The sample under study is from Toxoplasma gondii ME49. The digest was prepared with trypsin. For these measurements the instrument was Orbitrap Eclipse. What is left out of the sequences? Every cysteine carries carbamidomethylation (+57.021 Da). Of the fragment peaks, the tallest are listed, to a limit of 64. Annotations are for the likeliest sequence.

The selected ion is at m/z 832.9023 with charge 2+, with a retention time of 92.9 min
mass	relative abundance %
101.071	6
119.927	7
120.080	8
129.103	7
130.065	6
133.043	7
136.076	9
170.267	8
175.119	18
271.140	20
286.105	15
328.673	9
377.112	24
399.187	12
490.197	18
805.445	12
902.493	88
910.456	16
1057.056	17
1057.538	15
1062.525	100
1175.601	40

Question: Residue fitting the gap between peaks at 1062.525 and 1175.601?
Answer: The spacing of 113.076 matches leucine or isoleucine (L/I), whose residue mass is 113.084.

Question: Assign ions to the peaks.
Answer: 120.080 is immonium F; 133.043 is immonium C(cam); 175.119 is y1; 377.112 is b3; 490.197 is b4; 805.445 is y6; 902.493 is y7; 1062.525 is y8; 1175.601 is y9

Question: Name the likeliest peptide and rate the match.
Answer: SECLICPPCLIFR
Confidence: 99%

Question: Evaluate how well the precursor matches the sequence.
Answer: Calculation gives m/z 832.9015, hence an error of +1.0 ppm.

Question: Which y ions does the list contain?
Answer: y1, y6, y7, y8 and y9.

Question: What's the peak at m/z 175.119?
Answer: It is y1 at m/z 175.119: the last residue (R), charge 1+.